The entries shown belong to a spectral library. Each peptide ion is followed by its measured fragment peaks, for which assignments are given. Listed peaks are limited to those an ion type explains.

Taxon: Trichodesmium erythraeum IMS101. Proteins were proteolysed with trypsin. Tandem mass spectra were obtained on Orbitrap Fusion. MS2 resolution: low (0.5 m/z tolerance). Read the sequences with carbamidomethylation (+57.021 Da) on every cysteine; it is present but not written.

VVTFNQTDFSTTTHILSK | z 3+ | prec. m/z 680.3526
147.12 19 y1
171.17 100 a2
199.14 43 b2
234.12 35 y2
282.20 21 b3-H2O
347.20 34 y3
460.32 20 y4
568.28 19 y10(2+)
597.36 31 y5
616.35 24 y11-H2O(2+)
698.36 29 y6
782.38 20 y7-NH3
799.41 35 y7
847.41 20 b15(2+)
900.49 28 y8
903.40 31 b16(2+)
947.35 23 b17(2+)
987.53 50 y9
988.49 23 y9 M+1
1134.56 31 y10
1135.58 21 y10 M+1
1249.56 32 y11
1250.55 21 y11 M+1
1350.62 30 y12
1351.65 28 y12 M+1
Confidence: confident, 99%

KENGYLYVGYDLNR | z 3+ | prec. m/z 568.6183
136.07 92 Y immonium
175.06 34 y1
215.08 14 b4(2+)
344.14 13 a3
402.25 38 y3
517.27 38 y4
592.22 18 b5
677.36 15 a6
680.36 39 y5
705.28 42 b6
720.37 19 y6-NH3
737.29 100 y6
738.32 59 y6 M+1
836.42 27 y7
868.38 24 b7
999.44 13 y8
Confidence: confident, 99%